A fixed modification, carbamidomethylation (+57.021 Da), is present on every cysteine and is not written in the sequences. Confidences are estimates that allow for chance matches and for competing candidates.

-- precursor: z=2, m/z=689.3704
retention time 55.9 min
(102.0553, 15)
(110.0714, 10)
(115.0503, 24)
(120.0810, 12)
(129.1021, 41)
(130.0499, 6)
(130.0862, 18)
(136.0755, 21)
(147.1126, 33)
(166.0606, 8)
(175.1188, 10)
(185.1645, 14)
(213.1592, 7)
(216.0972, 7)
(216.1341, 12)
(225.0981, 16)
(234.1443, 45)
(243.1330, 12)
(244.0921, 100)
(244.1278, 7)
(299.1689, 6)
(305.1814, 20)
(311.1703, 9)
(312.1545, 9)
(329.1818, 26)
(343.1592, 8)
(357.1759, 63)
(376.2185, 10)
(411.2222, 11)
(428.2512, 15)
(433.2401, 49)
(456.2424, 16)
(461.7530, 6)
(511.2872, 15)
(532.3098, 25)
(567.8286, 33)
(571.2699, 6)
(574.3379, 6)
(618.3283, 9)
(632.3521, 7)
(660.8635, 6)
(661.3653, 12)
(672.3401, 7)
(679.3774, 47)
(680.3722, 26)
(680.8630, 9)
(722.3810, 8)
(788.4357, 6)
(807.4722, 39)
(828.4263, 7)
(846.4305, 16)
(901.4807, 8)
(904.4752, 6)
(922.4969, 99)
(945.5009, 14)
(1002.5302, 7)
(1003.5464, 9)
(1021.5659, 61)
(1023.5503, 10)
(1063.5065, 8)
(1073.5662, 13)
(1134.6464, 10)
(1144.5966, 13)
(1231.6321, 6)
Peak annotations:
  147.1126 y1
  234.1443 y2
  305.1814 y3
  376.2185 y4
  433.2401 y5
  532.3098 y6
  679.3774 y7
  807.4722 y8
  922.4969 y9
  461.7530 y9²⁺
  1021.5659 y10
  511.2872 y10²⁺
  1134.6464 y11
  567.8286 y11²⁺
  632.3521 y12²⁺
  660.8635 y13²⁺
  115.0503 b2
  244.0921 b3
  357.1759 b4
  456.2424 b5
  571.2699 b6
  846.4305 b8
  945.5009 b9
  1002.5302 b10
  1073.5662 b11
  1144.5966 b12
  1231.6321 b13
  129.1021 y1-H2O
  130.0862 y1-NH3
  216.1341 y2-H2O
  661.3653 y7-H2O
  1003.5464 y10-H2O
  828.4263 b8-H2O
  216.0972 a3
  329.1818 a4
  428.2512 a5
  680.3722 prec-H2O²⁺
  680.8630 prec-NH3²⁺
  185.1645 internal LV-CO
  213.1592 internal LV
  243.1330 internal EL
  244.1278 internal DK
  299.1689 internal VGAA
  102.0553 E immonium
  120.0810 F immonium
Interpretation: GGELVDKFVGAASK 0.99
Elemental formula: C61H100N16O20
Matched intensity: 85%
Protein match: Thioredoxin (trx, D8DVT8)
Location: 80-93
Organism: Segatella baroniae
Residues the ladder does not order: none

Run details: The sample comes from Segatella baroniae B14. Experimental condition: strain: B14; material: cells; medium: M2-B. Digest: trypsin. The mass spectrometer used was Q Exactive HF, with HCD as the fragmentation method.